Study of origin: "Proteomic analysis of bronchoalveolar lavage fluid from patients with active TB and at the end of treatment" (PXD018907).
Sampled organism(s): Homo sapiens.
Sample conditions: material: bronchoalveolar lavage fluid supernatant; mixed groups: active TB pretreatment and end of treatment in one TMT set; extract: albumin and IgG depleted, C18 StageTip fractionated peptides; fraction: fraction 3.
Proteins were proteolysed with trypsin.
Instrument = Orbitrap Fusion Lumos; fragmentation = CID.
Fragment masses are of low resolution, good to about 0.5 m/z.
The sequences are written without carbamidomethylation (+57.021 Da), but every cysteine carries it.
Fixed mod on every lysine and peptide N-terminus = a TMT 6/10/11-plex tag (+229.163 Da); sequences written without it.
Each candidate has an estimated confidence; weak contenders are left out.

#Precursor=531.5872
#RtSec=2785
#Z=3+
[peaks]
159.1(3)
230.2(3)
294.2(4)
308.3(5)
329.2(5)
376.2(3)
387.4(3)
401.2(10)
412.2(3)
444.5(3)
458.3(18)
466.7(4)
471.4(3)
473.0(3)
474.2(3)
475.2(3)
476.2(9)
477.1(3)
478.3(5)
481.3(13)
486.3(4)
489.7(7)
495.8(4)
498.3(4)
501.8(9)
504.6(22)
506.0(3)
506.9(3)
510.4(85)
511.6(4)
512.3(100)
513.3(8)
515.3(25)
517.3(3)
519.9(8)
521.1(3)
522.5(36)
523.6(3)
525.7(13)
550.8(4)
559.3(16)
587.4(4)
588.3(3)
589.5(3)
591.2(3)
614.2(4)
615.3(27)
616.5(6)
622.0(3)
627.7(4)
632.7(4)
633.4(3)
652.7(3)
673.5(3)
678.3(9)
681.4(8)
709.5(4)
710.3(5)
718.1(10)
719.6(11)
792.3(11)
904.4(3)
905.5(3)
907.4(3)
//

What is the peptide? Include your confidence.
- FTHWNSDM(ox)PGR (prob. 99%)

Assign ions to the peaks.
ion	m/z
imm W	159.1
y3+	329.2
b4++	401.2
b5++	458.3
y4+	476.2
y4+ iso1	477.1
b2+	478.3
y8++	489.7
b6++	501.8
prec-H2O+++	525.7
b7++	559.3
a3+	587.4
y5+	591.2
b3+	615.3
b3+ iso1	616.5
b8++	632.7
y6+	678.3
b9++	681.4
y7+	792.3

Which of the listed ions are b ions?
b2, b3, b4, b5, b6, b7, b8 and b9.